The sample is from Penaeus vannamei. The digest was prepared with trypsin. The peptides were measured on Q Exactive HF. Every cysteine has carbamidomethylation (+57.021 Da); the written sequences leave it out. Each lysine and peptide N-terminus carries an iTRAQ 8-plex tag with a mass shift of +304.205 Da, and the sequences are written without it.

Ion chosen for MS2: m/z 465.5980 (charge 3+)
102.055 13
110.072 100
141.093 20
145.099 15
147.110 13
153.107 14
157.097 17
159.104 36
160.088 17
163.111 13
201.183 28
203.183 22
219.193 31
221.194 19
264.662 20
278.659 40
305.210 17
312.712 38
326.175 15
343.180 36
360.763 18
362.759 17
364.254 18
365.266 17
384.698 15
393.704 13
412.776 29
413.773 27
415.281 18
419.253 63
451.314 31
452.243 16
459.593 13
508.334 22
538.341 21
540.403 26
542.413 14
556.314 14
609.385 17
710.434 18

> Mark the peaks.
451.314	y1 +K
538.341	y2 +S
609.385	y3 +A
710.434	y4 +T
419.253	b1 +N
556.314	b2 +H
278.659	b2++
343.180	b3++ +E
393.704	b4++ +T
384.698	b4-H2O++
459.593	parent-H2O+++
102.055	imm E
110.072	imm H
305.210	intact tag

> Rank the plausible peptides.
1. NHETASK, 99%

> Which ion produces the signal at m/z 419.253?
The peak at m/z 419.253 is the ion b1, which here means the first residue (N), charge 1+.

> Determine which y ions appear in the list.
y1, y2, y3 and y4.

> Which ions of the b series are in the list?
b1, b2, b3 and b4.

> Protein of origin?
Protein disulfide-isomerase (C7M84_022855, A0A423U5I3), residues 272 to 278; the same sequence is also encoded elsewhere (other genes: 2).